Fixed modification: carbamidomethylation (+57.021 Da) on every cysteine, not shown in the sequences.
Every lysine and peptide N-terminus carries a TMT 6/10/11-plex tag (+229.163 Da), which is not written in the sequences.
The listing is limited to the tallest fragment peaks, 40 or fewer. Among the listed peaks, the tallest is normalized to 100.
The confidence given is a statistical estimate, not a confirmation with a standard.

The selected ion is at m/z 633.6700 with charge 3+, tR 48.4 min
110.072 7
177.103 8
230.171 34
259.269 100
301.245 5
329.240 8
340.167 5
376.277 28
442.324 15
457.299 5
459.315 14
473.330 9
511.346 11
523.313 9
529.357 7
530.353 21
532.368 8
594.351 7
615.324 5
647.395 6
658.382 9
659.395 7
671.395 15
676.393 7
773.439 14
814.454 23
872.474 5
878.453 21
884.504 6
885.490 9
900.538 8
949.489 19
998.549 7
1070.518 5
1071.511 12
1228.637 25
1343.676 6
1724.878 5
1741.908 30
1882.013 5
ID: VISM(ox)SDAINEAM(ox)K [99%]
Mods: oxidation on M4 and oxidation on M12; Formula: C74[13C]8H141N17[15N]2O27S2; Calculated monoisotopic mass: 1897.9895 Da; Precursor error: -0.7 ppm; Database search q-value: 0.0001; Taxon: Bacillus subtilis; Measured neutral mass: 1897.988 Da
Fragment annotation: whole tag at 230.17, y1 at 376.28, b6-CH4SO at 814.45, b6 at 878.45, y3-CH4SO at 530.35, b7 at 949.49, b2 at 442.32, y5-CH4SO at 773.44, y2-CH4SO at 459.32, b3-H2O at 511.35, b7-CH4SO at 885.49, b4-H2O at 658.38, y2 at 523.31, b1 at 329.24, y3 at 594.35, b3 at 529.36, y4-CH4SO at 659.40, b4 at 676.39, a1 at 301.25

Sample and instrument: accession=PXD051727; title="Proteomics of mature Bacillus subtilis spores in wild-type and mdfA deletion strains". Sample origin: Bacillus subtilis PY79. Sample conditions: strain: PY79; material: mature spores; extract: high pH reversed-phase peptide fraction; fraction: 3. Proteins were cut into peptides with trypsin. Data were collected on Orbitrap Fusion.